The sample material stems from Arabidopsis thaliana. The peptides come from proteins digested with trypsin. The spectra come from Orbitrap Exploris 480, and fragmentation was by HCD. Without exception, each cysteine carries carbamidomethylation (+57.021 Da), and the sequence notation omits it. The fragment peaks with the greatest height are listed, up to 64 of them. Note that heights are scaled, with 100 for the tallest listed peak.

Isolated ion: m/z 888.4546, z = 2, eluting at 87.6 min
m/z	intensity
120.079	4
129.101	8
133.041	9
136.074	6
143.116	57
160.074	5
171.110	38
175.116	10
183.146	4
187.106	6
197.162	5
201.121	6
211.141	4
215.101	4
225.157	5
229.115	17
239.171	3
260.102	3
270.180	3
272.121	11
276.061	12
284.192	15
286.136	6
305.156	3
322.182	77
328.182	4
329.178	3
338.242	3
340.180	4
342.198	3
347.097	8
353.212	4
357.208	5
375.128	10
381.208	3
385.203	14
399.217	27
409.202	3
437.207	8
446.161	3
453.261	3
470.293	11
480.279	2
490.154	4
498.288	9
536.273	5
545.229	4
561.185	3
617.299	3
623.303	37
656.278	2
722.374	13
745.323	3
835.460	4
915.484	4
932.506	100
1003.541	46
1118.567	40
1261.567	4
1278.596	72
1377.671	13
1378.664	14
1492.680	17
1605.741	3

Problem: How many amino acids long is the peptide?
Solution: It has 16 residues.

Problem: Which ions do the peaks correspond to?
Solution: 175.116 = y1; 322.182 = y2; 437.207 = y3; 536.273 = y4; 623.303 = y5; 722.374 = y6; 835.460 = y7; 932.506 = y8; 1003.541 = y9; 1118.567 = y10; 1278.596 = y11; 1377.671 = y12; 1492.680 = y13; 171.110 = b2; 284.192 = b3; 399.217 = b4; 498.288 = b5; 305.156 = y2-NH3; 915.484 = y8-NH3; 1261.567 = y11-NH3; 381.208 = b4-H2O; 480.279 = b5-H2O; 143.116 = a2; 470.293 = a5; 183.146 = int PL-CO; 187.106 = int VS; 201.121 = int LD-CO; 211.141 = int PL; 215.101 = int DV; 229.115 = int LD; 260.102 = int VC; 276.061 = int CD; 328.182 = int LDV; 342.198 = int ILD; 347.097 = int CDA; 375.128 = int DVC; 446.161 = int VCDA; 490.154 = int DVCD; 120.079 = imm(F); 133.041 = imm(C(cam)); 1378.664 = y12 isotope

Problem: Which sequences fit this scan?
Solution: GILDVCDAPLVSVDFR
Match confidence: almost certain, 99%

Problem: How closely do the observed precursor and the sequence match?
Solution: The expected m/z is 888.4535, making the error +1.3 ppm.